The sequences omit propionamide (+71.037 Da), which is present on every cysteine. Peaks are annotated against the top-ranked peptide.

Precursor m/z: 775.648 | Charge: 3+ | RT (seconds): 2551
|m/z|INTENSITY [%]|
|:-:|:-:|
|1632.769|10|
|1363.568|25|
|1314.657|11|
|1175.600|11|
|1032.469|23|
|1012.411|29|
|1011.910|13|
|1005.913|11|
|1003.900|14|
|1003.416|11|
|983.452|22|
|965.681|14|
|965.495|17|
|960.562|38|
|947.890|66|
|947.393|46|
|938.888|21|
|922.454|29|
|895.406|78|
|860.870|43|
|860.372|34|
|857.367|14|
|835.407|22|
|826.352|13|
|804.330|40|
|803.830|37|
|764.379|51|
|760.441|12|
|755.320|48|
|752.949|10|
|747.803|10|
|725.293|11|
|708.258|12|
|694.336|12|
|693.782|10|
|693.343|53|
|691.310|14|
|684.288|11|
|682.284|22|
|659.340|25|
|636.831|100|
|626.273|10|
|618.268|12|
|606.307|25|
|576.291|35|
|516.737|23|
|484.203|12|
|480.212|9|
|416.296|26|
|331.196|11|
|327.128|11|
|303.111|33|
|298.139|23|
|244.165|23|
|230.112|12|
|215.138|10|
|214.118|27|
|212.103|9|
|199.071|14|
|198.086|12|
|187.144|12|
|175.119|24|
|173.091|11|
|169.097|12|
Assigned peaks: y1 = 175.119, y4 = 576.291, y7 = 895.406, y8 = 1032.469, y8++ = 516.737, y11 = 1363.568, y11++ = 682.284, y13++ = 803.830, y14++ = 860.372, y15++ = 947.393, y16++ = 1011.910, b3 = 303.111, y15-NH3++ = 938.888, y13++ isotope = 804.330, y14++ isotope = 860.870, y15++ isotope = 947.890, y16++ isotope = 1012.411
Proposed peptide: AGCECLNESDEHGFDNCLR [near certain, 99%]
Formula: C92H141N29O36S3
Monoisotopic mass: 2323.9256 Da
Bonds covered: 9 of 18
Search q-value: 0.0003
Protein: Thioredoxin-like protein 1 (TXNL1, O43396)
Protein's organism: Homo sapiens
Measured neutral mass: 2323.922 Da

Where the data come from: Source species: Homo sapiens. Brain homogenised, sarkosyl-insoluble fraction isolated, FASP digestion with trypsin, C18 desalting; nanoLC (120 min gradient, C18) on Q Exactive, label-free DDA with HCD. Sample conditions: material: brain tissue, Brodmann area 39; extract: sarkosyl-insoluble fraction; clinical group: Pick's disease. Cleaved with trypsin. Instrument and fragmentation method: Q Exactive HF, HCD.